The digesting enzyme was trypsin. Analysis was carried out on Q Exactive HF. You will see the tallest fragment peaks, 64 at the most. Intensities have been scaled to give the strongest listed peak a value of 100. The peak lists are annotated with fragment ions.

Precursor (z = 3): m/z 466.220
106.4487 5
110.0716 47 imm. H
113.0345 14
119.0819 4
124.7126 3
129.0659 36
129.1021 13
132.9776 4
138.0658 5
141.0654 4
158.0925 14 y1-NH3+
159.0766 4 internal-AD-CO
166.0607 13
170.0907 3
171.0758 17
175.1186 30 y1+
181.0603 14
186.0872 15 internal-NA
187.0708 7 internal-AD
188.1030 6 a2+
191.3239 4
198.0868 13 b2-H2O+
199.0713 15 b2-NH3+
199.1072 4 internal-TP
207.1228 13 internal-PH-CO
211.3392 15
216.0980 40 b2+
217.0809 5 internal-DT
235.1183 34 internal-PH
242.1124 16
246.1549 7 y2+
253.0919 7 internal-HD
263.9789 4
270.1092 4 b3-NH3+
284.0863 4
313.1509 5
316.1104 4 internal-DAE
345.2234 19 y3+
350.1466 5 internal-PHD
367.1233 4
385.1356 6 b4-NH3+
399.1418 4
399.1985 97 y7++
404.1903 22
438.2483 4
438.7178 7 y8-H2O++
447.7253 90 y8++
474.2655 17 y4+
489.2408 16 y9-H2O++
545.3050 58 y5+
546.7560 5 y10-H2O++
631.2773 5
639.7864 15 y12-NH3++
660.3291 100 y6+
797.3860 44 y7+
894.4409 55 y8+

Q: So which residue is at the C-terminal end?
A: The residue is arginine (R).

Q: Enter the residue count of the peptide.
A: The peptide has 13 residues.

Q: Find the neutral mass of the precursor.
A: (m/z − 1.00728) × 3 = 1395.638 Da.

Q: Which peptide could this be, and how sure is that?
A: TNADTPHDAEVAR (almost certain, 99%)

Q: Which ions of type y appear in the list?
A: y1, y2, y3, y4, y5, y6, y7 and y8.

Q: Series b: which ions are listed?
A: b2.